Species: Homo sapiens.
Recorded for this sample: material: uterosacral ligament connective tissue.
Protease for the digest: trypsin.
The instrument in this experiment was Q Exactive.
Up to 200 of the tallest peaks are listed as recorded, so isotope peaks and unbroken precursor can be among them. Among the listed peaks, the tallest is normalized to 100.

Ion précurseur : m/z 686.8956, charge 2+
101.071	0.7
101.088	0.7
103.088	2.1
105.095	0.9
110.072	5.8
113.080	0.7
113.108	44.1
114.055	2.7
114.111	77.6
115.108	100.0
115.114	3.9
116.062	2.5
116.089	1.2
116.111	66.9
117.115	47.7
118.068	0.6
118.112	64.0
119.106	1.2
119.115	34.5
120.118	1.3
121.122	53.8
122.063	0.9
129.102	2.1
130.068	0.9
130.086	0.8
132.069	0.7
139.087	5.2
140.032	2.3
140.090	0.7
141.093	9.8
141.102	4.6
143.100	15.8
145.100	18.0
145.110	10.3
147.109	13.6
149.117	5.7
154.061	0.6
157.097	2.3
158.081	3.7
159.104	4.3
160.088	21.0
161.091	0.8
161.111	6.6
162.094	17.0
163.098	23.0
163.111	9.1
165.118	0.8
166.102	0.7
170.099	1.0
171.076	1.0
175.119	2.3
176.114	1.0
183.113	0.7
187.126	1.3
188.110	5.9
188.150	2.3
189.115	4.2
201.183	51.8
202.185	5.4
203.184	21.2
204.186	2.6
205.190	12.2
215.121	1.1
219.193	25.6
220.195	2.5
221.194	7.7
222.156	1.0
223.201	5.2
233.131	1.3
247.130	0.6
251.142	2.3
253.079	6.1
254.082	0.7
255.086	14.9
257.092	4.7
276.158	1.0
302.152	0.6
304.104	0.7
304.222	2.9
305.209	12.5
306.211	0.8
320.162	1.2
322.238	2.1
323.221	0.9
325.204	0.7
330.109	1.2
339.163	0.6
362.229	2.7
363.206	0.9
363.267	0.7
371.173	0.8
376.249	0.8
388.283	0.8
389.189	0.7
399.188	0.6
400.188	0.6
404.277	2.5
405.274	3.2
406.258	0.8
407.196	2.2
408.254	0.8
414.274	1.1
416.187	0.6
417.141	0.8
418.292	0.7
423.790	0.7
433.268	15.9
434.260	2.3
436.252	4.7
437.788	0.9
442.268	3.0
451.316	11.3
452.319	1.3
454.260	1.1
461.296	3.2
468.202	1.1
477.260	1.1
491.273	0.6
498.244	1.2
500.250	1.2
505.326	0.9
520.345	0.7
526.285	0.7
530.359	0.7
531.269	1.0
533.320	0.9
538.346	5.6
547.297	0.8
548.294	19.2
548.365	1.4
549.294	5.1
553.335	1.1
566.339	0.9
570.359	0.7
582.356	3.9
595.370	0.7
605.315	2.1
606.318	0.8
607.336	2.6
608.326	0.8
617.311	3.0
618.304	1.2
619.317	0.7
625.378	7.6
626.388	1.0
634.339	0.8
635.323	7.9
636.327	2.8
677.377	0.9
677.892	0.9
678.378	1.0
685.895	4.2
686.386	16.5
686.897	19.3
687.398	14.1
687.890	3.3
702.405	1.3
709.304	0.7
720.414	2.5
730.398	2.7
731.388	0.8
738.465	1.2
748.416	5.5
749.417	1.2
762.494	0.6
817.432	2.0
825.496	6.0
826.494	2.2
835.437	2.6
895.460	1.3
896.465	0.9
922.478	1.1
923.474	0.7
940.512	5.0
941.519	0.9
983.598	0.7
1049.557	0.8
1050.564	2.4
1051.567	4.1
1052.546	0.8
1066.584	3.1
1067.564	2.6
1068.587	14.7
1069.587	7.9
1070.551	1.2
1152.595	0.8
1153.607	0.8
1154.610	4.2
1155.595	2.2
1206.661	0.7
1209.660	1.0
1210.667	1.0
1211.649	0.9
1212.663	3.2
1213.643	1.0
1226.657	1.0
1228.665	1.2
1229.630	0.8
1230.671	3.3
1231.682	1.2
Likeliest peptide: (itraq8)-QDSISSK(itraq8)
Confidence in the match: very strong
Runners-up: none
Mods: an iTRAQ 8-plex tag on the N-terminus and an iTRAQ 8-plex tag on K7 | Calculated monoisotopic mass: 1371.7819 Da | Matched intensity: 55% | Backbone bonds with an ion: 6 of 6 | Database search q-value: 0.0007
Marked peaks: y1 at 451.316 | y2 at 538.346 | y3 at 625.378 | y4 at 738.465 | y5 at 825.496 | y6 at 940.512 | b1 at 433.268 | b2 at 548.294 | b3 at 635.323 | b4 at 748.416 | b5 at 835.437 | b6 at 922.478 | y2-H2O at 520.345 | b2-NH3 at 531.269 | b3-H2O at 617.311 | b3-NH3 at 618.304 | b4-H2O at 730.398 | b4-NH3 at 731.388 | b5-H2O at 817.432 | a1 at 405.274 | a3 at 607.336 | a4 at 720.414 | p-H2O 2+ at 677.892 | p-NH3 2+ at 678.378 | p 2+ at 686.897 | Q immonium at 101.071 | tag ion at 305.209 | tag reporter at 113.108 | tag reporter at 114.111 | tag reporter at 115.108 | tag reporter at 115.114 | tag reporter at 116.111 | tag reporter at 117.115 | tag reporter at 118.112 | tag reporter at 119.106 | tag reporter at 119.115 | tag reporter at 120.118 | tag reporter at 121.122 | tag ion 13C at 306.211 | y1 13C at 452.319 | b2 13C at 549.294 | b3 13C at 636.327 | p 2+ 13C at 687.398 | b4 13C at 749.417 | y5 13C at 826.494 | b6 13C at 923.474 | y6 13C at 941.519